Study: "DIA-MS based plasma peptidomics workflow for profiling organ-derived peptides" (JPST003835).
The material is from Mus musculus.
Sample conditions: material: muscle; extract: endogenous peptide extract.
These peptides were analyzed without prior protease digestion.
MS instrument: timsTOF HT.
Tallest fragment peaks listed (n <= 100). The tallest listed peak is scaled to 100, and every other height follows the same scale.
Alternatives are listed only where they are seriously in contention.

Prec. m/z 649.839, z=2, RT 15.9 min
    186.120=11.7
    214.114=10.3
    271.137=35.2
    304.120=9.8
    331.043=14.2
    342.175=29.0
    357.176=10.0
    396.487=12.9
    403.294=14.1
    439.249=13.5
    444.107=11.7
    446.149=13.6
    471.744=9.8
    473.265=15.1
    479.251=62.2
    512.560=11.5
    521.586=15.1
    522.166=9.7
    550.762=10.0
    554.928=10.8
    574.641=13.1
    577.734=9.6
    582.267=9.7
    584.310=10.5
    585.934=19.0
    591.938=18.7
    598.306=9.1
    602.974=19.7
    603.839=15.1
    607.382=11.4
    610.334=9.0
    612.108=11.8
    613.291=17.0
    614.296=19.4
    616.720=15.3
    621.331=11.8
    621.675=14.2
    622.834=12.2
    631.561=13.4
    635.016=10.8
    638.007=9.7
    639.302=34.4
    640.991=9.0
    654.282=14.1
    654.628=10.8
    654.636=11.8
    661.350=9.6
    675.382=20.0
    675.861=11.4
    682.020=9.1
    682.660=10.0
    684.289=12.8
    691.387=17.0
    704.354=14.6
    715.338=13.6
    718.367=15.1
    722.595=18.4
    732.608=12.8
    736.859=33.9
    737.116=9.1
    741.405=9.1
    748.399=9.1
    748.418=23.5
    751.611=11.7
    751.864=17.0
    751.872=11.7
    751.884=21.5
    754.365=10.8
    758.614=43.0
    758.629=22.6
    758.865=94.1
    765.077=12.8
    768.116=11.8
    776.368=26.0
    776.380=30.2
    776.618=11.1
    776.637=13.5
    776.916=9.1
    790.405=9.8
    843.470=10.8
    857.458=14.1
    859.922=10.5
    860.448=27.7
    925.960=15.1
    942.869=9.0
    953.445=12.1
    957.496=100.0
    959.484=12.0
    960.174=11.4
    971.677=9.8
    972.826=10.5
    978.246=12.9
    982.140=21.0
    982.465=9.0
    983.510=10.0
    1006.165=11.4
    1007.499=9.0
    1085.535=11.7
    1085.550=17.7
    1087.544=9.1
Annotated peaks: 186.120 [a2]; 271.137 [b3]; 342.175 [b4]; 479.251 [y10(2+)]; 584.310 [y13-17(2+)]; 661.350 [y6]; 718.367 [y7]; 860.448 [y9]; 957.496 [y10]; 1085.550 [y12]
Match: NVGAPAAGMNAAVR
Confidence in the match: 0.90
Other candidates: n/a
Elemental formula: C53H91N19O17S
Calculated mass: 1297.6561 Da
Share of listed intensity explained: 19%
Bond coverage: 6 of 13
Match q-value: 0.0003
Stretches of unproven order: N1-V2, M9-R14